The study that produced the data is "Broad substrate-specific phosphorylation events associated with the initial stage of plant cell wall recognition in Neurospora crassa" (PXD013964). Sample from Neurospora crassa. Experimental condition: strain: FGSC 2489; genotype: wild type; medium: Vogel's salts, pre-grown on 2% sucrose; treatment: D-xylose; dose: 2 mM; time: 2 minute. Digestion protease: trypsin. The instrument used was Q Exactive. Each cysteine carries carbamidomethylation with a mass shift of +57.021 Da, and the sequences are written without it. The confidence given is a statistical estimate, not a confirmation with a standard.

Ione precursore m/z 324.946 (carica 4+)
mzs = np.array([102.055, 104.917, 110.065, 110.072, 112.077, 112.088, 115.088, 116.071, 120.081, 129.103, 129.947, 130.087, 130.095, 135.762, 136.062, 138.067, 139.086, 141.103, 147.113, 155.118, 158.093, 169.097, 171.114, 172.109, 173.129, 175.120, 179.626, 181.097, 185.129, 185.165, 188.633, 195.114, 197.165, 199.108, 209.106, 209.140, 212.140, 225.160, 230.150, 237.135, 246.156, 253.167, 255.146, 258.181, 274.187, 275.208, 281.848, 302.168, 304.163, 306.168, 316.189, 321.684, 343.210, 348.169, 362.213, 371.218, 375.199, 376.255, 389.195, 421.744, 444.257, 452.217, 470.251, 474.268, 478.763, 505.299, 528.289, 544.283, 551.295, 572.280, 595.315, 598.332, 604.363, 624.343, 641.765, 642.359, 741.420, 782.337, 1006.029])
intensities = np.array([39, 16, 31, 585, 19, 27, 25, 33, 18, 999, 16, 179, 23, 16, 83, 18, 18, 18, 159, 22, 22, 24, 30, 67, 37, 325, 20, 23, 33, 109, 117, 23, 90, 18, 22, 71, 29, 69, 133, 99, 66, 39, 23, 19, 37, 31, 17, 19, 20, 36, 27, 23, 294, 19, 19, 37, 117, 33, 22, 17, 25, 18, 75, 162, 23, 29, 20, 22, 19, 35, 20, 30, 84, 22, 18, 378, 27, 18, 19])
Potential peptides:
1. KLVNTHVETKK	high
PTMs: none | Bond coverage: 9 of 10 | Source protein: Acyl-CoA synthetase (NCU04380, Q7RZ92) | Species: Neurospora crassa | Precursor neutral mass: 1295.755 Da | Residues the ladder does not order: K1-L2
Assignments:
129.103	y(1)-H2O+
110.072	imm H
130.087	y(1)-NH3+
147.113	y(1)+
188.633	y(3)++
604.363	y(5)+
470.251	y(8)-NH3++
225.160	b(2)-NH3+
102.055	imm E
371.218	y(6)++
376.255	y(3)+
275.208	y(2)+
505.299	y(4)+
741.420	y(6)+
478.763	y(8)++
179.626	y(3)-H2O++
528.289	y(9)++
258.181	y(2)-NH3+
362.213	y(6)-H2O++
421.744	y(7)++